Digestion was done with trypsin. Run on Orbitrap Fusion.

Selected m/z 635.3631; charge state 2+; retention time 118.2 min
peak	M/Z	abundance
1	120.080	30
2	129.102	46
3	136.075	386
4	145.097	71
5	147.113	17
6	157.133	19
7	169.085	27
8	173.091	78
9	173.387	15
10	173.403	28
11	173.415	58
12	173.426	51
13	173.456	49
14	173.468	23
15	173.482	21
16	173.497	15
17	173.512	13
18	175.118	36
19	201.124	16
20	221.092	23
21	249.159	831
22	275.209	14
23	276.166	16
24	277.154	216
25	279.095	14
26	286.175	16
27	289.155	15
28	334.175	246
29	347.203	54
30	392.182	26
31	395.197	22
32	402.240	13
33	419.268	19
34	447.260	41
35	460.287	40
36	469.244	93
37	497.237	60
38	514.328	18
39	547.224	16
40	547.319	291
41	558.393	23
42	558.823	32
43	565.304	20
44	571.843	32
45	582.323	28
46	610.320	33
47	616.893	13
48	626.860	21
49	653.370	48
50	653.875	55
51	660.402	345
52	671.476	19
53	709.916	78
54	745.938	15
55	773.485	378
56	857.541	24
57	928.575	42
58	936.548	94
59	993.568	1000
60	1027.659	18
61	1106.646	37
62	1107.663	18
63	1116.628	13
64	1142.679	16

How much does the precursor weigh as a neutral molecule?
In daltons, 1268.712, from (m/z − 1.00728) × 2.

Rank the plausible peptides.
YIGYLISIATR (prob. 0.99)

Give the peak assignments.
136.075  imm Y
145.097  AT-CO internal
173.091  AT internal
175.118  y1
201.124  IS internal
221.092  GY internal
249.159  a2
276.166  y2
277.154  b2
286.175  IAT internal
334.175  b3
347.203  y3
447.260  IGYL internal
460.287  y4
469.244  a4
497.237  b4
547.319  y5
582.323  a5
610.320  b5
660.402  y6
773.485  y7
936.548  y8
993.568  y9
1106.646  y10

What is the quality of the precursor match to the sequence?
Calculation gives m/z 635.3637, hence an error of -1.0 ppm.

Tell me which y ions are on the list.
y1, y2, y3, y4, y5, y6, y7, y8, y9 and y10.

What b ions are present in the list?
b2, b3, b4 and b5.

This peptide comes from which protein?
Phosphoglucosamine mutase (glmM, C0CU76, [Clostridium] asparagiforme), residues 161 to 171 (other genes whose proteins hold it: 2).